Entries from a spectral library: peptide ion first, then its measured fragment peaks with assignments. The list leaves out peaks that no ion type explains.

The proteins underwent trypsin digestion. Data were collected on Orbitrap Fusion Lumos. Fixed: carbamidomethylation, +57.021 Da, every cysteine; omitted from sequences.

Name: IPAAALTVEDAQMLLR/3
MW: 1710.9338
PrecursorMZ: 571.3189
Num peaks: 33
173.1288 10 TV-CO internal
175.1192 57 y1
183.1498 9 a2
185.1288 9 AL internal
187.0719 12 DA internal
201.1236 15 TV internal
211.1445 18 b2
229.1199 13 VE internal
240.1353 16 PAA internal
245.0776 13 ED internal
271.1783 9 y2-NH3
282.1833 8 b3
288.2043 27 y2
311.1739 27 PAAA internal
353.2202 9 b4
396.2629 12 a5
401.2885 49 y3
424.2581 49 b5
509.3507 8 a6
525.3086 12 PAAALT internal
532.3306 100 y4
537.3422 24 b6
620.3798 67 b7-H2O
638.3898 31 b7
643.3641 26 y5-NH3
660.3906 89 y5
719.4512 12 b8-H2O
731.4303 69 y6
737.4579 18 b8
829.4275 13 y7-NH3
846.4595 95 y7
975.4969 91 y8
981.5288 30 b10
Certainty: firm, 98%

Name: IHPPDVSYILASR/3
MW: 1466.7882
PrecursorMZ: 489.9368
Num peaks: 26
136.0753 48 Y immonium
158.0921 6 y1-NH3
175.1186 27 y1
185.1277 4 LA internal
213.0865 4 PD internal
245.1244 9 y2-NH3
251.1499 8 b2
262.1493 10 y2
310.1396 20 PPD internal
316.1625 5 y3-NH3
333.1885 47 y3
409.2083 18 PPDV internal
429.2466 5 y4-NH3
446.2727 100 y4
496.2401 20 PPDVS internal
542.2715 85 b5-H2O
559.3556 45 y5
560.2783 6 b5
722.4192 24 y6
728.3729 23 b7-H2O
746.3796 18 b7
881.4504 8 a8
891.4338 9 b8-H2O
909.4460 19 b8
1022.5336 4 b9
1023.5456 8 y9
Certainty: firm, 99%

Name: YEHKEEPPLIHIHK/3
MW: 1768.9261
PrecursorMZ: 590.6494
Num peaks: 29
147.1125 41 y1
223.1549 12 IH-CO internal
251.1498 34 IH internal
265.1187 37 a2
266.1609 59 y2-H2O
284.1712 55 y2
364.2333 28 LIH internal
397.2536 17 y3
430.1707 35 b3
461.2856 20 PLIH internal
524.2429 19 EHKE internal
534.3131 50 y4
574.3699 17 PLIHI internal
647.3958 42 y5
669.2988 15 b5-H2O
687.3183 23 b5
739.4053 21 y12²⁺
760.4754 30 y6
816.3509 64 b6
857.5284 100 y7
885.4106 36 a7
895.3956 12 b7-H2O
913.4084 94 b7
954.5805 79 y8
1010.4549 50 b8
1095.5433 28 a9
1123.5303 31 b9
1236.6149 12 b10
1477.8289 14 y12
Certainty: firm, 99%

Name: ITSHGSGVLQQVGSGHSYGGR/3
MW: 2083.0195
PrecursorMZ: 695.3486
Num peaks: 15
175.1189 43 y1
367.1641 17 y7²⁺
452.2226 7 y4
539.2544 16 y5
640.2988 9 b7
676.3110 9 y6
733.3326 10 y7
739.3705 38 b8
820.3755 13 y8
852.4485 20 b9
877.3843 100 y9
976.4608 42 y10
980.5073 8 b10
1104.5181 19 y11
1108.5488 9 b11
Certainty: firm, 99%

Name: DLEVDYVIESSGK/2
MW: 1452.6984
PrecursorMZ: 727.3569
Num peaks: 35
129.1022 6 y1-H2O
136.0757 22 Y immonium
147.1129 5 y1
201.1237 100 a2
204.1348 7 y2
211.1087 5 b2-H2O
213.1603 2 VI internal
215.1392 3 LE-CO internal
229.1186 49 b2
243.1346 5 LE internal
251.1034 4 DY-CO internal
263.1395 2 YV internal
279.0988 9 DY internal
291.1671 9 y3
326.1362 5 EVD-H2O internal
330.1675 4 a3
344.1488 4 EVD internal
358.1618 28 b3
360.1908 2 y4-H2O
378.2010 17 y4
457.2323 3 b4
477.2361 5 VDYV internal
489.2288 8 y5-H2O
491.2504 6 DYVI internal
507.2400 26 y5
620.3260 36 y6
719.3950 23 y7
735.3249 2 b6
882.4613 23 y8
979.4635 5 y9-H2O
997.4897 47 y9
1078.5472 3 y10-H2O
1096.5586 29 y10
1207.5920 2 y11-H2O
1225.6030 16 y11
Certainty: firm, 99%